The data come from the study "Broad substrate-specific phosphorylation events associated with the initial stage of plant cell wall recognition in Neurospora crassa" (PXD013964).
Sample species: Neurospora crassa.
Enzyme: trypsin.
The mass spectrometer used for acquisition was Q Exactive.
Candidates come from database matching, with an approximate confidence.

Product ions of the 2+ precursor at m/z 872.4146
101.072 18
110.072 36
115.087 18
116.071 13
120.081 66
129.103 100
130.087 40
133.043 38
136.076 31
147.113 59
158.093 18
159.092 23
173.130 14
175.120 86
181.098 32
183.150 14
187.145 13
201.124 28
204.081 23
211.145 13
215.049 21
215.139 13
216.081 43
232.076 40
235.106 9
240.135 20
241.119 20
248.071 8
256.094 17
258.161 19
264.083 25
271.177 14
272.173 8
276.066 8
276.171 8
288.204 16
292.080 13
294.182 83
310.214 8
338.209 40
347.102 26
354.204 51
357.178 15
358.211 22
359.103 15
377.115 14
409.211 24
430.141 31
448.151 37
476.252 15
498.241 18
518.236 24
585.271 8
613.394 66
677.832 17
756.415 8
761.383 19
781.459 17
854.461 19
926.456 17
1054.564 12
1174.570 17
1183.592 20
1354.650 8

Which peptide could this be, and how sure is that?
AC[Carbamidomethyl]DTIEKFEQLDFK (confidence 0.99)

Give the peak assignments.
y1+ (147.113), y2+ (294.182), y3+ (409.211), y7+ (926.456), y8+ (1054.564), y9+ (1183.592), b2+ (232.076), b3+ (347.102), b4+ (448.151), y1-H2O+ (129.103), y1-NH3+ (130.087), y2-H2O+ (276.171), y6-H2O+ (761.383), b4-H2O+ (430.141), a2+ (204.081), QLD internal (357.178), C[Carbamidomethyl]DT-H2O internal (359.103), C[Carbamidomethyl]DT internal (377.115), Imm-Q (101.072), Imm-F (120.081), Imm-C(cam) (133.043)